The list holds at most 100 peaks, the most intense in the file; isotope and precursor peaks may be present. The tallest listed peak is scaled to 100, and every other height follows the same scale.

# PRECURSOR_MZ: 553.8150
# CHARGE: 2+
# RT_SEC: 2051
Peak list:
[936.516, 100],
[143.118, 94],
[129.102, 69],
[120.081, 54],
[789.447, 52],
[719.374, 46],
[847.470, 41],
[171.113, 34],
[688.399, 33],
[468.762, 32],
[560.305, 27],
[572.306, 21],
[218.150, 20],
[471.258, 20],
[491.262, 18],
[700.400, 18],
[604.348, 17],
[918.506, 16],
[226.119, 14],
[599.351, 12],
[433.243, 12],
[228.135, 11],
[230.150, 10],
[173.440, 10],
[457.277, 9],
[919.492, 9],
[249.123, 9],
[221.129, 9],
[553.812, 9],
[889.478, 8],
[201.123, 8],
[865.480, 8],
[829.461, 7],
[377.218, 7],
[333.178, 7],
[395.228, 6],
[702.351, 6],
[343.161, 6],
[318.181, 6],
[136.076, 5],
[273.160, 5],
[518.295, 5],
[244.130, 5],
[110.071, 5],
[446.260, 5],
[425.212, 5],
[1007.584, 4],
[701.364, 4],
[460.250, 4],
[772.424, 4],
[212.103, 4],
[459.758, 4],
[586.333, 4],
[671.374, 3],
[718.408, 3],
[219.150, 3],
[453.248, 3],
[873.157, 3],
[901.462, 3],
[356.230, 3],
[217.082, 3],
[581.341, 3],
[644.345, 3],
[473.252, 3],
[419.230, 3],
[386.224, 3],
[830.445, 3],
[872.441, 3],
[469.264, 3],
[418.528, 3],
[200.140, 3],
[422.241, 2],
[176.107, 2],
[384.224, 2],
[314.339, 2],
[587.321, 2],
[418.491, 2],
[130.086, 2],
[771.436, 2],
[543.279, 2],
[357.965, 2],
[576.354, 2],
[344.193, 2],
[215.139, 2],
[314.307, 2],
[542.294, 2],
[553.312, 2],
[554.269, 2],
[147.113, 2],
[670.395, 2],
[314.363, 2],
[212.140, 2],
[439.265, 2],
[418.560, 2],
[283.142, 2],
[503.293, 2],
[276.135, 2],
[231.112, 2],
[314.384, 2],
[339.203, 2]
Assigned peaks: y2 +KA at 218.150, y3 +D at 333.178, y4 +L at 446.260, y5 +N at 560.305, y6 +K at 688.399, y7 +T at 789.447, y7++ at 395.228, y8 +F at 936.516, y8++ at 468.762, y9++ +V at 518.295, b2 +AV at 171.113, b3 +F at 318.181, b4 +T at 419.230, b8 at 889.478, y2-H2O at 200.140, y2-NH3 at 201.123, y5-H2O at 542.294, y5-NH3 at 543.279, y6-H2O at 670.395, y6-NH3 at 671.374, y7-H2O at 771.436, y7-NH3 at 772.424, y7-H2O++ at 386.224, y8-H2O at 918.506, y8-NH3 at 919.492, y8-H2O++ at 459.758, y8-NH3++ at 460.250, b6-NH3 at 644.345, a2 at 143.118, prec++ at 553.812, internal-TK-H2O at 212.140, internal-FT-CO at 221.129, internal-NL at 228.135, internal-TK at 230.150, internal-FT-H2O at 231.112, internal-DK at 244.130, internal-FT at 249.123, internal-NLD at 343.161, internal-TKN at 344.193, internal-KNL at 356.230, internal-FTK at 377.218, internal-TKNL at 457.277, internal-KNLD at 471.258, internal-FTKN at 491.262, imm. F at 120.081, y8++ isotope at 469.264
Peptide candidates:
  AVFTKNLDKA (secure, 99%)
Molecular formula: C50H83N13O15
Calculated monoisotopic mass: 1105.6132 Da
Intensity explained: 63%
Cleavages seen: 8 of 9
Protein's organism: Homo sapiens

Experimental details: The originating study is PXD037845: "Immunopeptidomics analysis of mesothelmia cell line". The sample material stems from Homo sapiens. Enzyme field: none; sample not digested. Acquired on Orbitrap Fusion.